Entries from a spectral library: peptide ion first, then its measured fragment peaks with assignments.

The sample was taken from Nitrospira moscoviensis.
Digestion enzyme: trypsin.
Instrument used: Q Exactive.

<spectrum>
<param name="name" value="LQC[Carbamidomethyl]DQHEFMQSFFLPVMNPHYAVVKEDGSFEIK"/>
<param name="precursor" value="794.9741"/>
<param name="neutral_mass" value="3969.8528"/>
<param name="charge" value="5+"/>
<peaks>
  <ion MZ="278.152" rel_int="8"/>
  <ion MZ="295.143" rel_int="8"/>
  <ion MZ="350.137" rel_int="4"/>
  <ion MZ="364.115" rel_int="5"/>
  <ion MZ="367.244" rel_int="5"/>
  <ion MZ="382.173" rel_int="11" assignment="internal SFF"/>
  <ion MZ="406.210" rel_int="13"/>
  <ion MZ="442.212" rel_int="6" assignment="internal PVMN"/>
  <ion MZ="489.177" rel_int="5"/>
  <ion MZ="505.250" rel_int="4"/>
  <ion MZ="519.294" rel_int="9"/>
  <ion MZ="538.703" rel_int="4"/>
  <ion MZ="541.278" rel_int="4" assignment="y14+++"/>
  <ion MZ="573.213" rel_int="7"/>
  <ion MZ="637.240" rel_int="4"/>
  <ion MZ="659.275" rel_int="5" assignment="b10++"/>
  <ion MZ="666.362" rel_int="8"/>
  <ion MZ="667.353" rel_int="4" assignment="internal PHYAVV"/>
  <ion MZ="680.362" rel_int="12" assignment="y6+"/>
  <ion MZ="693.777" rel_int="7" assignment="b11-H2O++"/>
  <ion MZ="702.785" rel_int="5" assignment="b11++"/>
  <ion MZ="720.694" rel_int="12" assignment="y19+++"/>
  <ion MZ="721.029" rel_int="18" assignment="y19+++ M+1"/>
  <ion MZ="746.381" rel_int="5"/>
  <ion MZ="779.435" rel_int="4"/>
  <ion MZ="802.924" rel_int="5"/>
  <ion MZ="811.408" rel_int="8" assignment="y14++"/>
  <ion MZ="817.295" rel_int="7"/>
  <ion MZ="842.443" rel_int="4"/>
  <ion MZ="842.935" rel_int="6"/>
  <ion MZ="851.448" rel_int="100"/>
  <ion MZ="859.450" rel_int="6"/>
  <ion MZ="859.938" rel_int="25" assignment="y15++"/>
  <ion MZ="907.499" rel_int="6"/>
  <ion MZ="916.966" rel_int="32" assignment="y16++"/>
  <ion MZ="917.466" rel_int="40" assignment="y16++ M+1"/>
  <ion MZ="924.425" rel_int="14" assignment="y8+"/>
  <ion MZ="924.957" rel_int="6"/>
  <ion MZ="925.449" rel_int="9"/>
  <ion MZ="948.335" rel_int="6"/>
  <ion MZ="950.948" rel_int="7"/>
  <ion MZ="982.476" rel_int="16" assignment="y17++"/>
  <ion MZ="1007.500" rel_int="5"/>
  <ion MZ="1008.485" rel_int="6"/>
  <ion MZ="1009.493" rel_int="9"/>
  <ion MZ="1010.013" rel_int="11"/>
  <ion MZ="1010.502" rel_int="14"/>
  <ion MZ="1017.502" rel_int="4"/>
  <ion MZ="1018.000" rel_int="7"/>
  <ion MZ="1023.008" rel_int="6" assignment="y18-H2O++"/>
  <ion MZ="1032.009" rel_int="5" assignment="y18++"/>
  <ion MZ="1036.530" rel_int="5"/>
  <ion MZ="1052.526" rel_int="10" assignment="y9+"/>
  <ion MZ="1058.431" rel_int="9" assignment="b8+"/>
  <ion MZ="1076.394" rel_int="7"/>
  <ion MZ="1080.537" rel_int="41" assignment="y19++"/>
  <ion MZ="1108.540" rel_int="5"/>
  <ion MZ="1145.424" rel_int="4"/>
  <ion MZ="1151.576" rel_int="8" assignment="y10+"/>
  <ion MZ="1189.475" rel_int="7" assignment="b9+"/>
  <ion MZ="1321.695" rel_int="6" assignment="y12+"/>
  <ion MZ="1335.639" rel_int="7"/>
  <ion MZ="1484.758" rel_int="8" assignment="y13+"/>
  <ion MZ="1719.865" rel_int="4"/>
</peaks>
</spectrum>
Reliability: 99%

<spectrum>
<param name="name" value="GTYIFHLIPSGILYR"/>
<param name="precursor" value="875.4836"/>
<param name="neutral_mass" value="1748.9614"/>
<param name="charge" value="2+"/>
<peaks>
  <ion MZ="128.009" rel_int="10"/>
  <ion MZ="129.101" rel_int="41"/>
  <ion MZ="132.789" rel_int="11"/>
  <ion MZ="134.080" rel_int="11"/>
  <ion MZ="135.205" rel_int="10"/>
  <ion MZ="136.075" rel_int="81" assignment="Imm-Y"/>
  <ion MZ="147.112" rel_int="15"/>
  <ion MZ="159.091" rel_int="20"/>
  <ion MZ="164.023" rel_int="11"/>
  <ion MZ="169.096" rel_int="21"/>
  <ion MZ="173.128" rel_int="15"/>
  <ion MZ="175.118" rel_int="40" assignment="y1+"/>
  <ion MZ="185.163" rel_int="12"/>
  <ion MZ="187.086" rel_int="11"/>
  <ion MZ="195.109" rel_int="10"/>
  <ion MZ="201.122" rel_int="28"/>
  <ion MZ="209.035" rel_int="14"/>
  <ion MZ="215.083" rel_int="16"/>
  <ion MZ="221.497" rel_int="19"/>
  <ion MZ="222.507" rel_int="12"/>
  <ion MZ="229.117" rel_int="41"/>
  <ion MZ="233.097" rel_int="13"/>
  <ion MZ="242.146" rel_int="11"/>
  <ion MZ="251.147" rel_int="10"/>
  <ion MZ="254.149" rel_int="17"/>
  <ion MZ="257.138" rel_int="13"/>
  <ion MZ="261.156" rel_int="14"/>
  <ion MZ="274.717" rel_int="11"/>
  <ion MZ="288.203" rel_int="17"/>
  <ion MZ="298.139" rel_int="14"/>
  <ion MZ="301.024" rel_int="12"/>
  <ion MZ="304.128" rel_int="49" assignment="b3-H2O+"/>
  <ion MZ="322.140" rel_int="24" assignment="b3+"/>
  <ion MZ="327.165" rel_int="19"/>
  <ion MZ="398.220" rel_int="16"/>
  <ion MZ="443.196" rel_int="30"/>
  <ion MZ="462.268" rel_int="63"/>
  <ion MZ="468.275" rel_int="13" assignment="internal PSGIL"/>
  <ion MZ="556.318" rel_int="46"/>
  <ion MZ="646.479" rel_int="12"/>
  <ion MZ="719.342" rel_int="16" assignment="b6+"/>
  <ion MZ="742.389" rel_int="17"/>
  <ion MZ="743.392" rel_int="21"/>
  <ion MZ="805.450" rel_int="100" assignment="y7+"/>
  <ion MZ="836.145" rel_int="19"/>
  <ion MZ="871.437" rel_int="16"/>
  <ion MZ="918.535" rel_int="55" assignment="y8+"/>
  <ion MZ="945.513" rel_int="16" assignment="b8+"/>
  <ion MZ="1031.619" rel_int="53" assignment="y9+"/>
  <ion MZ="1034.504" rel_int="16"/>
  <ion MZ="1035.508" rel_int="21"/>
  <ion MZ="1168.670" rel_int="44" assignment="y10+"/>
  <ion MZ="1315.737" rel_int="18" assignment="y11+"/>
  <ion MZ="1316.752" rel_int="25"/>
</peaks>
</spectrum>
Reliability: 99%

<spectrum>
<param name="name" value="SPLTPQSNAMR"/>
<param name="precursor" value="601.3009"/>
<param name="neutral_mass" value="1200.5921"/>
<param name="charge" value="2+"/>
<peaks>
  <ion MZ="84.081" rel_int="14"/>
  <ion MZ="86.097" rel_int="67" assignment="Imm-L/I"/>
  <ion MZ="92.914" rel_int="7"/>
  <ion MZ="103.928" rel_int="6"/>
  <ion MZ="110.071" rel_int="8"/>
  <ion MZ="112.087" rel_int="6" assignment="Imm-R-NH3"/>
  <ion MZ="114.562" rel_int="6"/>
  <ion MZ="123.117" rel_int="8"/>
  <ion MZ="129.102" rel_int="25"/>
  <ion MZ="140.143" rel_int="8"/>
  <ion MZ="140.680" rel_int="6"/>
  <ion MZ="147.112" rel_int="12"/>
  <ion MZ="157.097" rel_int="32" assignment="a2+"/>
  <ion MZ="175.118" rel_int="15" assignment="y1+"/>
  <ion MZ="183.148" rel_int="15" assignment="internal PL-CO"/>
  <ion MZ="184.867" rel_int="6"/>
  <ion MZ="185.092" rel_int="33" assignment="b2+"/>
  <ion MZ="211.144" rel_int="11" assignment="internal PL"/>
  <ion MZ="212.101" rel_int="8"/>
  <ion MZ="216.097" rel_int="7" assignment="internal QS"/>
  <ion MZ="230.111" rel_int="8"/>
  <ion MZ="230.506" rel_int="6"/>
  <ion MZ="280.165" rel_int="18" assignment="b3-H2O+"/>
  <ion MZ="298.176" rel_int="18" assignment="b3+"/>
  <ion MZ="312.155" rel_int="10"/>
  <ion MZ="312.189" rel_int="10" assignment="internal PLT"/>
  <ion MZ="329.183" rel_int="8"/>
  <ion MZ="338.926" rel_int="6"/>
  <ion MZ="341.246" rel_int="8"/>
  <ion MZ="342.244" rel_int="10"/>
  <ion MZ="381.213" rel_int="11" assignment="b4-H2O+"/>
  <ion MZ="382.210" rel_int="9"/>
  <ion MZ="383.188" rel_int="7"/>
  <ion MZ="384.771" rel_int="6"/>
  <ion MZ="393.480" rel_int="7"/>
  <ion MZ="399.222" rel_int="8" assignment="b4+"/>
  <ion MZ="402.194" rel_int="18" assignment="y7++"/>
  <ion MZ="408.846" rel_int="6"/>
  <ion MZ="532.268" rel_int="9"/>
  <ion MZ="578.270" rel_int="10" assignment="y5+"/>
  <ion MZ="583.295" rel_int="9"/>
  <ion MZ="584.863" rel_int="8"/>
  <ion MZ="589.287" rel_int="12"/>
  <ion MZ="629.722" rel_int="7"/>
  <ion MZ="688.357" rel_int="14"/>
  <ion MZ="803.377" rel_int="100" assignment="y7+"/>
  <ion MZ="805.372" rel_int="9"/>
  <ion MZ="904.413" rel_int="25"/>
  <ion MZ="978.375" rel_int="7"/>
  <ion MZ="1017.503" rel_int="11" assignment="y9+"/>
</peaks>
</spectrum>
Reliability: 99%